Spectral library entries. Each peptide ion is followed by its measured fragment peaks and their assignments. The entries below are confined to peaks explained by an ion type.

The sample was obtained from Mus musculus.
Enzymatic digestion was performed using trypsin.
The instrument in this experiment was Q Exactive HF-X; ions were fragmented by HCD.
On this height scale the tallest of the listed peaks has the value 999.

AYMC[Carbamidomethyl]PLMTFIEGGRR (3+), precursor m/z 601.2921
104.0532 246 immonium M
120.0812 209 immonium F
133.0432 59 immonium C(cam)
136.0759 484 immonium Y
175.1192 107 y1
183.1490 48 PL-CO internal
207.1130 575 a2
211.1440 50 PL internal
235.1077 326 b2
292.0789 112 MC[Carbamidomethyl] internal
366.1490 51 b3
445.2621 64 y4
479.5752 58 y12^3
533.7782 63 y9^2
590.3207 81 y10^2
638.8445 999 y11^2
709.8567 43 y12-H2O^2
710.3514 123 y12-NH3^2
718.8615 561 y12^2
784.3803 708 y13^2
Reliability: 0.99